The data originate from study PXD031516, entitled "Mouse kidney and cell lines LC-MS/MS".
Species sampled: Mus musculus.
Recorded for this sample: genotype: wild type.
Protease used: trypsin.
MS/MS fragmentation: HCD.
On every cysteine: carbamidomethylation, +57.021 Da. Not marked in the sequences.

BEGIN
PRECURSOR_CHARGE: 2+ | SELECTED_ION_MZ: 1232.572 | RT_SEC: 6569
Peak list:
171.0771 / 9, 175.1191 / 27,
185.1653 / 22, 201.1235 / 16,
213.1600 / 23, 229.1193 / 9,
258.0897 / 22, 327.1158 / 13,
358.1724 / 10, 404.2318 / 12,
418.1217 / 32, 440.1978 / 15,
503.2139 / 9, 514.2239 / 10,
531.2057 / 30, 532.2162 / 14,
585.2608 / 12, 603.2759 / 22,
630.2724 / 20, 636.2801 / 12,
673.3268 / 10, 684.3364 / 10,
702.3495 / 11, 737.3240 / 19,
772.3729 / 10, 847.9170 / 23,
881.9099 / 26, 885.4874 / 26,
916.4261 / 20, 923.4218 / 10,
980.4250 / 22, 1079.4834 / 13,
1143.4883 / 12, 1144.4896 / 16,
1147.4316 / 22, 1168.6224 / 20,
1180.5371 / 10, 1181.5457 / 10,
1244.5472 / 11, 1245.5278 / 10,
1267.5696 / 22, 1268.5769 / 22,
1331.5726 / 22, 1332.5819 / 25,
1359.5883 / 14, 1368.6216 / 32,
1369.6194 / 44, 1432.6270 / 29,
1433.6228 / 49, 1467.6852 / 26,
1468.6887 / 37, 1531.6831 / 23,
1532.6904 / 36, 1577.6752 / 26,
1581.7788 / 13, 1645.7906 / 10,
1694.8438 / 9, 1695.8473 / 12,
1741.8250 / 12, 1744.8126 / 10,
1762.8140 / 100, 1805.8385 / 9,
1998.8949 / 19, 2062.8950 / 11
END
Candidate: ASSSAQAVPPSSCDFSPGDLVWAK, about even
Neutral mass: 2463.129 Da
Annotation:
| m/z | ion |
|---|---|
| 404.2318 | y3 |
| 885.4874 | y8 |
| 1762.8140 | y16 |
| 881.9099 | y16++ |
| 603.2759 | b7 |
| 702.3495 | b8 |
| 201.1235 | y2-NH3 |
| 1744.8126 | y16-H2O |
| 514.2239 | b6-H2O |
| 585.2608 | b7-H2O |
| 684.3364 | b8-H2O |
| 358.1724 | SAQA internal |